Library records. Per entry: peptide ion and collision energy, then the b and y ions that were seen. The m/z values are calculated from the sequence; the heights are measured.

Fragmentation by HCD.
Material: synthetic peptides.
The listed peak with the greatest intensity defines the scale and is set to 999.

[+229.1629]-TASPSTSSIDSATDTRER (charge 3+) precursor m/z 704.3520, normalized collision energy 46
175.1190 (320) [y1]
230.6350 (20) [y3^2]
281.1588 (380) [y4^2]
304.1616 (120) [y2]
331.2179 (250) [b1]
338.6723 (10) [y5^2]
402.2550 (360) [b2]
424.7147 (20) [y7^2]
460.2627 (20) [y3]
468.2307 (150) [y8^2]
489.2870 (999) [b3]
525.7441 (10) [y9^2]
561.3104 (140) [y4]
586.3398 (20) [b4]
673.3718 (220) [b5]
676.3373 (20) [y5]
774.4195 (90) [b6]
777.3849 (10) [y6]
811.8845 (10) [y15^2]
848.4221 (20) [y7]
861.4515 (70) [b7]
935.4541 (30) [y8]
948.4836 (60) [b8]
1050.4811 (10) [y9]
1176.5946 (20) [b10]

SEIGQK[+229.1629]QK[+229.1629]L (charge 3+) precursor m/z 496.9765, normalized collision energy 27
217.0819 (400) [b2]
330.1660 (70) [b3]
387.1874 (30) [b4]
436.7556 (60) [b6^2]
487.8418 (280) [y4^2]
489.3598 (130) [y2]
500.7849 (10) [b7^2]
515.2460 (10) [b5]
551.8711 (160) [y5^2]
580.3818 (999) [y6^2]
617.4184 (180) [y3]
636.9238 (500) [y7^2]

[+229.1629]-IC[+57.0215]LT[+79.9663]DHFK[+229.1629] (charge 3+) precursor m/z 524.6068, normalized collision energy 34
330.7052 (420) [y3^2]
343.2543 (100) [b1]
376.2757 (639) [y1]
388.2186 (60) [y4^2]
503.2849 (160) [b2]
523.3442 (999) [y2]
616.3690 (40) [b3]
660.4031 (100) [y3]
775.4300 (20) [y4]